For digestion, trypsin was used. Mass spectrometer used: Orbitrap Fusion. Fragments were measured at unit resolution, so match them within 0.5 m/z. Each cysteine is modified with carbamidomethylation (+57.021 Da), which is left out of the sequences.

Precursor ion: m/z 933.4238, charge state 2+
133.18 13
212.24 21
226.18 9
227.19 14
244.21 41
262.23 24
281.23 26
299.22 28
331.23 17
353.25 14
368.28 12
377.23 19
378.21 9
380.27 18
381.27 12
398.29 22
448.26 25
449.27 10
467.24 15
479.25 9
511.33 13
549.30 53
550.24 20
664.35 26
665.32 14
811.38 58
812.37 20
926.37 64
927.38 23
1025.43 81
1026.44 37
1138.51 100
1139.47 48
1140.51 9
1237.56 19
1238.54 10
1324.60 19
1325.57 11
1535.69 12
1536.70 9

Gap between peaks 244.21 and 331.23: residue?
Difference 87.02, in line with serine (S) (residue mass 87.03).

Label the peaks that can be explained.
y2 = 262.23 | y3 = 377.23 | y4 = 448.26 | y5 = 549.30 | y6 = 664.35 | y7 = 811.38 | y8 = 926.37 | y9 = 1025.43 | y10 = 1138.51 | y11 = 1237.56 | y12 = 1324.60 | y14 = 1535.69 | b2 = 244.21 | b3 = 331.23 | b2-H2O = 226.18 | b2-NH3 = 227.19 | y4 isotope = 449.27 | y5 isotope = 550.24 | y6 isotope = 665.32 | y7 isotope = 812.37 | y8 isotope = 927.38 | y9 isotope = 1026.44 | y10 isotope = 1139.47 | y11 isotope = 1238.54 | y12 isotope = 1325.57 | y14 isotope = 1536.70

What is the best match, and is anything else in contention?
DQSPNSVIVDFDTADDK (high, 99%)

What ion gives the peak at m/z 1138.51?
m/z 1138.51 is due to y10, that is, the last 10 residues (IVDFDTADDK), charge 1+.

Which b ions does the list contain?
b2 and b3.

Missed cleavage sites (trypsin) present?
The peptide contains none.